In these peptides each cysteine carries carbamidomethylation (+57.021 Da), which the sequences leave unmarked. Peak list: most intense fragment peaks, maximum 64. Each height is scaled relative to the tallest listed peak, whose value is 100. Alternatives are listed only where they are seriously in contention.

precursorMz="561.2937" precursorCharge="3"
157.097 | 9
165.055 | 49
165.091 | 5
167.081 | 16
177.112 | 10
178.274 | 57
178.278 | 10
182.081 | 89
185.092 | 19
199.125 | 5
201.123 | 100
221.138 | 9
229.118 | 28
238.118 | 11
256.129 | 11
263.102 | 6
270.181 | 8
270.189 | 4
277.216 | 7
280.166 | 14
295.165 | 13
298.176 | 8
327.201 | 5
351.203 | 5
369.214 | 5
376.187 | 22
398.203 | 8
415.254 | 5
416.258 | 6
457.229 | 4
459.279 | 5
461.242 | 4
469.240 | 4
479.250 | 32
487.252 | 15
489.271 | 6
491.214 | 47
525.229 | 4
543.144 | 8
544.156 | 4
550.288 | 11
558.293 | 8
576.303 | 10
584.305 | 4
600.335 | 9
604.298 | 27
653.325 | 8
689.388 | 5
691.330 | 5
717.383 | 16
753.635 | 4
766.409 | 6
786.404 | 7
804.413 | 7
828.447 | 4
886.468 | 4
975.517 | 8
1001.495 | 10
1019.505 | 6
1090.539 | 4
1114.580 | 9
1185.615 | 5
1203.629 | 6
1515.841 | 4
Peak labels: 182.08 y1, 295.17 y2, 479.25 y4, 550.29 y5, 229.12 b2, 376.19 b3, 491.21 b4, 604.30 b5, 717.38 b6, 804.41 b7, 1019.51 b9, 1203.63 b11, 461.24 y4-H2O, 786.40 b7-H2O, 1001.50 b9-H2O, 1114.58 b10-H2O, 1185.62 b11-H2O, 201.12 a2, 576.30 a5, 689.39 a6, 157.10 PS-CO internal, 167.08 PS-H2O internal, 185.09 PS internal, 238.12 APS-H2O internal, 256.13 APS internal, 263.10 FD internal, 280.17 PSI-H2O internal, 298.18 PSI internal, 369.21 SLAP internal, 489.27 IFDI internal
Peptide call: DIFDILSQSLAPSIY (very high, 99%)
Formula: C78H120N16O25; Calculated monoisotopic mass: 1680.8611 Da; Mass error: -1.1 ppm; Intensity explained: 65%; Bonds covered: 11 of 14; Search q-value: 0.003; Taxon: Saccharomyces cerevisiae; Residues the ladder does not order: D1-I2, Q8-S9, P12-S13

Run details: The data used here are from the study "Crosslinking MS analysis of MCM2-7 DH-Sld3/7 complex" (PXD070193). Taxonomy: Saccharomyces cerevisiae. Conditions of this sample: run type: fraction series; material: purified MCM2-7 double hexamer-Sld3/Sld7 protein complex; treatment: BS3 crosslinking; dose: 5 mM BS3; extract: tryptic peptides, size exclusion enriched crosslinked peptides; fraction: SEC fraction 8. The proteins were cleaved with trypsin. Acquired on Orbitrap Fusion Lumos.